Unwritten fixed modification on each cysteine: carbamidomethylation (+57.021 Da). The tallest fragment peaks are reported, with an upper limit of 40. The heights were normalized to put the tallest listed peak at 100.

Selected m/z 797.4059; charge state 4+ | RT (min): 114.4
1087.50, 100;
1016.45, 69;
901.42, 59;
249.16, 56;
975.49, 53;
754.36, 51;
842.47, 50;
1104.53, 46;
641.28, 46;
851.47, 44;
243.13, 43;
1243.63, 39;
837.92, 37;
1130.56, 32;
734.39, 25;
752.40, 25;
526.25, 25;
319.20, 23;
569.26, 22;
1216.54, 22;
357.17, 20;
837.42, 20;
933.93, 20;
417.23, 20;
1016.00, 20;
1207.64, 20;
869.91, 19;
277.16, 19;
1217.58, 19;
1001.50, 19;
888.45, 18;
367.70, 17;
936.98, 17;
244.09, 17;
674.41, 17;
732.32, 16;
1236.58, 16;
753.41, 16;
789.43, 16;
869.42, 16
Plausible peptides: {"HVFPGLTVLENLEM(+15.99)GAFLSNNREENLAR": "60%", "none of these": "40%"}
Measured neutral mass: 3185.594 Da
Ions assigned:
| m/z | ion |
|---|---|
| 357.17 | y6-18^2 |
| 367.70 | b7-18^2 |
| 417.23 | b8-18^2 |
| 734.39 | b7-18 |
| 752.40 | b7 |
| 851.47 | b8 |
| 869.42 | y15^2 |
| 933.93 | y16^2 |
| 1001.50 | y8 |
| 1207.64 | b11 |
Likely also present: YIYEYSLDQEADFLDSYEK, charge 3, m/z 797.68; its peaks: y4 526.25, b4 569.26, y5 641.28, y6 754.36, y7 901.42, y8 1016.45

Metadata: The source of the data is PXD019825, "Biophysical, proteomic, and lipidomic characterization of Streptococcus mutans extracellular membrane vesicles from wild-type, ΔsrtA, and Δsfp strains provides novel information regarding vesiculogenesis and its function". Sample species: Streptococcus mutans serotype C. Recorded for this sample: material: cytoplasmic membrane; medium: Terleckyj defined medium; genotype: srtA deletion. Enzymatic digestion was performed using trypsin. Instrument used: Q Exactive HF.